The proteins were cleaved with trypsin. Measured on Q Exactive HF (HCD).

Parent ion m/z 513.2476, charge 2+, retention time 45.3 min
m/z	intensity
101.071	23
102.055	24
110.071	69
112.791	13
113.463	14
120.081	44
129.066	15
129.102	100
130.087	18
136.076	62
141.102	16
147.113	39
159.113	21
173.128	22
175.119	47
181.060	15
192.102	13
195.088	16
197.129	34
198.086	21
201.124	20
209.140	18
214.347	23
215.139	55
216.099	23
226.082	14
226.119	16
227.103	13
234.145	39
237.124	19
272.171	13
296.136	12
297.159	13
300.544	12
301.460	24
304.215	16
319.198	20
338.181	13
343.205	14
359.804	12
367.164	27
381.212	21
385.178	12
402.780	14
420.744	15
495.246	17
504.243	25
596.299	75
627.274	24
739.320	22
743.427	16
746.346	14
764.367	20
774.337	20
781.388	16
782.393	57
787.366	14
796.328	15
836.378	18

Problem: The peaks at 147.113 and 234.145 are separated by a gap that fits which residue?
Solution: Here the gap is 87.032, a match for serine (S) with its residue mass of 87.032.

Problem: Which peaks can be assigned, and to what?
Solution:
y1: 147.113
y2: 234.145
y3: 381.212
y5: 596.299
y7: 782.393
y1-H2O: 129.102
y1-NH3: 130.087
b2-H2O: 226.082
b6-H2O: 627.274
b7-H2O: 774.337
a1: 101.071
a2: 216.099
prec-H2O²⁺: 504.243
F immonium: 120.081

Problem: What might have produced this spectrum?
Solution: QDSVTNFSK (99%)